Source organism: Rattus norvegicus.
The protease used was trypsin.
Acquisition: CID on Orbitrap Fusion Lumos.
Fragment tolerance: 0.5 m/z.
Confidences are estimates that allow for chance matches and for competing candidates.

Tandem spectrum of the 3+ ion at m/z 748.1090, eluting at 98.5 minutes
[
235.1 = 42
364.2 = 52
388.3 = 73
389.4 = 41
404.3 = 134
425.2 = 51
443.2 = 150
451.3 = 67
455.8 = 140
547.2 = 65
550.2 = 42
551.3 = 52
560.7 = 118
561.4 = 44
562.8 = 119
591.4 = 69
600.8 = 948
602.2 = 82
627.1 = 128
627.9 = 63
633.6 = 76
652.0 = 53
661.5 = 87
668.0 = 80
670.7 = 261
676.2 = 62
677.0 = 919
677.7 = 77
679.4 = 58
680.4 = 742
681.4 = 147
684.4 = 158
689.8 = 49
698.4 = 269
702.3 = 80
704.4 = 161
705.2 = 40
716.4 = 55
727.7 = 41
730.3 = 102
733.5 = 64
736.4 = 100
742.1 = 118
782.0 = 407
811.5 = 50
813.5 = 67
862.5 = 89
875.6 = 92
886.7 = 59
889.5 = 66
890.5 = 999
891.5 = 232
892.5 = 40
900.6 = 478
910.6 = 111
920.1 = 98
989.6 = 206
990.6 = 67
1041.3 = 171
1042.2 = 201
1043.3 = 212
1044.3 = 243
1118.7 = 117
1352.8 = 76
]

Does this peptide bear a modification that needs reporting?
Yes, the peptide has a TMTpro tag on the N-terminus and a TMTpro tag on K10.

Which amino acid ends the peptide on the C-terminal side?
The residue is leucine or isoleucine (L/I).

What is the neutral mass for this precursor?
With 1.00728 as the proton mass, (m/z − 1.00728) × 3 = 2241.305 Da.

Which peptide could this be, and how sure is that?
(+304.21)-VFEPLPHENK(+304.21)PLTL - 0.99

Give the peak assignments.
404.3 = b1, 425.2 = y4-H2O, 443.2 = y4, 562.8 = b7++, 600.8 = b10+++, 668.0 = y9-H2O++, 670.7 = b12+++, 677.0 = y9++, 680.4 = b3, 681.4 = b3 M+1, 684.4 = b9++, 704.4 = b13+++, 733.5 = y10++, 742.1 = precursor-H2O+++, 782.0 = y11++, 862.5 = a5, 875.6 = y5, 890.5 = b5, 891.5 = b5 M+1, 900.6 = b10++, 920.1 = y13++, 989.6 = y6, 990.6 = y6 M+1, 1118.7 = y7, 1352.8 = y9

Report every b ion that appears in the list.
b1, b3, b5, b7, b9, b10, b12 and b13.

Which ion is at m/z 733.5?
The peak at m/z 733.5 is assigned to y10++, which represents the last 10 residues (LPHENKPLTL), charge 2+.

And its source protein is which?
Cystatin-B (Cstb, P01041), residues 69 to 82.

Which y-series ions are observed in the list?
y4, y5, y6, y7, y9, y10, y11 and y13.